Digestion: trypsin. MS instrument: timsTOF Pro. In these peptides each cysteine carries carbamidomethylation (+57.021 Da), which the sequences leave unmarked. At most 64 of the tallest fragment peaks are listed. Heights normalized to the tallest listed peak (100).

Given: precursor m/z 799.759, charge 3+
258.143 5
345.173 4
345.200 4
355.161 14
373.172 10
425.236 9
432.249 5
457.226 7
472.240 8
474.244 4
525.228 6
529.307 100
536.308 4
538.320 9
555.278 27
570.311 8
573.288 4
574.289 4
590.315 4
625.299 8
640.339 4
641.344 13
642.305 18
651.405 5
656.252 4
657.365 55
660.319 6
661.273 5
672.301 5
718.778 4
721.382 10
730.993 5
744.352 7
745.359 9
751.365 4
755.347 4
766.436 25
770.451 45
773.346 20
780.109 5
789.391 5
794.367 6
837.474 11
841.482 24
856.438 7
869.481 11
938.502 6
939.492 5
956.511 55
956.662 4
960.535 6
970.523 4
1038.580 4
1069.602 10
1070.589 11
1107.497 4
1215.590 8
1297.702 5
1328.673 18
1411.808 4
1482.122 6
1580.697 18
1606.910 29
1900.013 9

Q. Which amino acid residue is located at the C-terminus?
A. Arginine, i.e. R.

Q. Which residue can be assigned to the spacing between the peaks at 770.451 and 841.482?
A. A difference of 71.031 is observed; it matches alanine (A), residue mass 71.037.

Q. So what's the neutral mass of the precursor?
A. Take the m/z, subtract 1.00728, multiply what remains by 3, and you get 2396.255 Da.

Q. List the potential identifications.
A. DGSIVTSMPVLDLIDAIQPGSIR
Estimated confidence: 99%
Not ruled out: none

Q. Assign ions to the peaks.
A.
* 258.14 = int GSI
* 345.17 = a(4)
* 355.16 = b(4)-18
* 373.17 = b(4)
* 425.24 = int PVLD
* 432.25 = y(4)
* 457.23 = int DLID
* 472.24 = b(5)
* 529.31 = y(5)
* 538.32 = int PVLDL
* 555.28 = b(6)-18
* 573.29 = b(6)
* 640.34 = y(6)-17
* 642.31 = b(7)-18
* 651.41 = int PVLDLI
* 657.37 = y(6)
* 660.32 = b(7)
* 770.45 = y(7)
* 773.35 = b(8)-18
* 841.48 = y(8)
* 869.48 = y(16)^2+
* 938.50 = y(9)-18
* 939.49 = y(9)-17
* 956.51 = y(9)
* 1069.60 = y(10)
* 1215.59 = b(12)
* 1297.70 = y(12)
* 1328.67 = b(13)
* 1606.91 = y(15)

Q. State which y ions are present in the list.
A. y4, y5, y6, y7, y8, y9, y10, y12, y15 and y16.